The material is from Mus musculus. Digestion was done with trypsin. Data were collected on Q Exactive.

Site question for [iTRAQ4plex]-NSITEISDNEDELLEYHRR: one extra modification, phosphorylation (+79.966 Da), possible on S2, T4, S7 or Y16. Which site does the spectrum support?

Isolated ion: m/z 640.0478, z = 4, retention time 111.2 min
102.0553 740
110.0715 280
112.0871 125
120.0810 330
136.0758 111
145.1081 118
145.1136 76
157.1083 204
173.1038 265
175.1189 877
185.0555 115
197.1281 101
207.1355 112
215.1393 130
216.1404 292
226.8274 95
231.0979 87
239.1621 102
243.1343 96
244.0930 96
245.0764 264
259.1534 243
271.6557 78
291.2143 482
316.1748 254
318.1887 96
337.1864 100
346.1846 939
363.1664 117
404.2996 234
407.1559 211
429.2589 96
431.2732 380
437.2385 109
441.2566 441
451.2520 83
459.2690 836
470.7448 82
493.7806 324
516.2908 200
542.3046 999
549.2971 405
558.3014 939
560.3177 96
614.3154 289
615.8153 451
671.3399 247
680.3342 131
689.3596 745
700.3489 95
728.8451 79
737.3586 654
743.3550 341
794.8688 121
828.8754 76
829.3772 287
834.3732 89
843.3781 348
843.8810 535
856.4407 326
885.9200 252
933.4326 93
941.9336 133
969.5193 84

S7 is the site: [iTRAQ4plex]-NSITEIS[Phospho]DNEDELLEYHRR. Checked against b4 at 560.3177 and b5 at 689.3596: S7 fits, no fit for T4. Modification at S7 explains b2 at 346.1846, b3 at 459.2690 and b5 at 689.3596; modification at S2 does not. ion(s): y8++ at 558.3014, y9++ at 615.8153 and y11++ at 737.3586 | fits: S7 | does not fit: Y16.

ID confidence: confident, 99%
Labelled peaks: 175.1189 = y1, 316.1748 = y4++, 437.2385 = y6++, 493.7806 = y7++, 558.3014 = y8++, 615.8153 = y9++, 680.3342 = y10++, 737.3586 = y11++, 794.8688 = y12++, 259.1534 = b1, 346.1846 = b2, 459.2690 = b3, 560.3177 = b4, 689.3596 = b5, 157.1083 = y1-H2O, 451.2520 = y3-NH3, 614.3154 = y4-NH3, 743.3550 = y5-NH3, 856.4407 = y6-NH3, 969.5193 = y7-NH3, 549.2971 = y8-H2O++, 728.8451 = y11-NH3++, 829.3772 = y13-H3PO4++, 885.9200 = y14-H3PO4++, 441.2566 = b3-H2O, 542.3046 = b4-H2O, 318.1887 = a2, 431.2732 = a3, 197.1281 = internal IT-H2O, 215.1393 = internal IT, 231.0979 = internal TE, 243.1343 = internal EI, 244.0930 = internal NE, 245.0764 = internal ED, 102.0553 = E immonium, 110.0715 = H immonium, 112.0871 = R-NH3 immonium, 136.0758 = Y immonium, 145.1081 = cleaved tag